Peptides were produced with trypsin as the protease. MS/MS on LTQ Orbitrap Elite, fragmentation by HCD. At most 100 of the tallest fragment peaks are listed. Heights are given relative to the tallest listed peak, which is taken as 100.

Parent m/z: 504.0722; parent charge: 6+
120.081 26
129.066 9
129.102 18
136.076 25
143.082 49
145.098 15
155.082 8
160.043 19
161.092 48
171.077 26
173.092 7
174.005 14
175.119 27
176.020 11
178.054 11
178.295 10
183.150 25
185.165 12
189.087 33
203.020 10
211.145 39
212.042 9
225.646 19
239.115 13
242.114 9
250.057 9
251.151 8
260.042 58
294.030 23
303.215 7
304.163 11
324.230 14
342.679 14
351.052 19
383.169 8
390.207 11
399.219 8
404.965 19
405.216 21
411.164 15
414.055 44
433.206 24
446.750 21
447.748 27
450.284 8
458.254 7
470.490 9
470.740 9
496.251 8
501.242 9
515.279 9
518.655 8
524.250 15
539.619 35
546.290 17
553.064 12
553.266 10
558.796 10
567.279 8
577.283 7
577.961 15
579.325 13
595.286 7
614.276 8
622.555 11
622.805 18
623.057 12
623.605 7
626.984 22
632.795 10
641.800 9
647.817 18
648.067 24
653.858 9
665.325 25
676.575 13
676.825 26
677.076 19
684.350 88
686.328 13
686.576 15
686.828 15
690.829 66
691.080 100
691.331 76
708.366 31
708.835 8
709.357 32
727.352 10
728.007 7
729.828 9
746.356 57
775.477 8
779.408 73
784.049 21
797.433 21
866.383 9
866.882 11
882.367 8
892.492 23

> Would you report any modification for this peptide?
No reportable modification.

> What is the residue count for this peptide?
A total of 27 residues.

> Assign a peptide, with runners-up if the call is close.
STAGDTHLGGEDFDNRMVSHLAEEFKR, 99%

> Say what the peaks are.
m/z 120.081: immonium F
m/z 161.092: a2
m/z 171.077: b2-H2O
m/z 175.119: y1
m/z 189.087: b2
m/z 225.646: y3^2
m/z 242.114: b3-H2O
m/z 303.215: y2
m/z 390.207: y6^2
m/z 405.216: int. EFK
m/z 411.164: int. GDTH
m/z 446.750: y7^2
m/z 450.284: y3
m/z 515.279: y8^2
m/z 539.619: y13^3
m/z 558.796: y9^2
m/z 577.961: y14^3
m/z 579.325: y4
m/z 626.984: y15^3
m/z 665.325: y16^3
m/z 708.366: y5
m/z 727.352: y18^3
m/z 746.356: y19^3
m/z 779.408: y6
m/z 784.049: y20^3
m/z 892.492: y7

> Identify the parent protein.
Heat shock-related 70 kDa protein 2 (Hspa2, P17156), residues 224 to 250 (other genes whose proteins hold it: 1).

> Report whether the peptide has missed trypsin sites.
Missed after R16 and K26; count 2.

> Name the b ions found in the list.
b2.

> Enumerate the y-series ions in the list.
y1, y2, y3, y4, y5, y6, y7, y8, y9, y13, y14, y15, y16, y18, y19 and y20.